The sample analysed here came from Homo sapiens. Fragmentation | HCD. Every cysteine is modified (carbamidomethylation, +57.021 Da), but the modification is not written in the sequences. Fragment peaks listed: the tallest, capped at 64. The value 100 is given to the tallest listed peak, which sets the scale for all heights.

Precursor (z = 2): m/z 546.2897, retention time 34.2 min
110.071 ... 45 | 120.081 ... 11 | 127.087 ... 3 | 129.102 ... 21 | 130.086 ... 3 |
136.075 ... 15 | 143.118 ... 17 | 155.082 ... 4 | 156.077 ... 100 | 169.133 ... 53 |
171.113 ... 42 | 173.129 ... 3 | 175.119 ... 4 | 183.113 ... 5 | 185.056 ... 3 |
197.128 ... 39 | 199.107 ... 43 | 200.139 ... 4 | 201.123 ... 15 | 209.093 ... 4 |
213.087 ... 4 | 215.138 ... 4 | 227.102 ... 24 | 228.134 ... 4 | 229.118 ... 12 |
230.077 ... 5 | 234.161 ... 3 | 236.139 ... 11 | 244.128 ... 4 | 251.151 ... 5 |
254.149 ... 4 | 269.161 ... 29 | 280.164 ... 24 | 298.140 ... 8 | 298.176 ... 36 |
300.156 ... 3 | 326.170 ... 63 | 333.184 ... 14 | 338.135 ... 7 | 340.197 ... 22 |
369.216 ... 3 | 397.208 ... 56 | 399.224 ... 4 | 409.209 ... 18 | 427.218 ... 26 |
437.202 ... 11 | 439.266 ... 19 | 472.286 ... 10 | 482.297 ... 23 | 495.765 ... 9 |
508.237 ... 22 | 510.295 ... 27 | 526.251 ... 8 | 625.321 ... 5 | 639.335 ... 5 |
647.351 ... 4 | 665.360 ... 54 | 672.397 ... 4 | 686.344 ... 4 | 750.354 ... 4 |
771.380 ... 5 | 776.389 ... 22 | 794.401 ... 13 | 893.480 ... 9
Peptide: TPVEPEVAIH
Confidence in the match: almost certain
Mass error: -0.9 ppm
Explained intensity: 77%
Cleavages seen: 8 of 9
From protein: Small ribosomal subunit protein uS10 (RPS20, P60866)
Residues: 9-18
Species: Homo sapiens
Observed mass: 1090.565 Da
Order taken from the database: P5-E6
Fragment matches: {"H immonium": 110.071, "y1": 156.077, "int PV-CO": 169.133, "a2": 171.113, "int PV": 197.128, "b2": 199.107, "int VE-CO": 201.123, "int EP-H2O": 209.093, "int EP": 227.102, "int VE": 229.118, "y2-H2O": 251.151, "y2": 269.161, "b3-H2O": 280.164, "b3": 298.176, "int EVA": 300.156, "int PVE": 326.170, "y6²⁺": 333.184, "y3": 340.197, "int PEVA": 397.208, "a4": 399.224, "b4-H2O": 409.209, "b4": 427.218, "y4": 439.266, "y9²⁺": 495.765, "int PEVAI": 510.295, "y6-H2O": 647.351, "y6": 665.360, "y7-H2O": 776.389, "y7": 794.401, "y8": 893.480}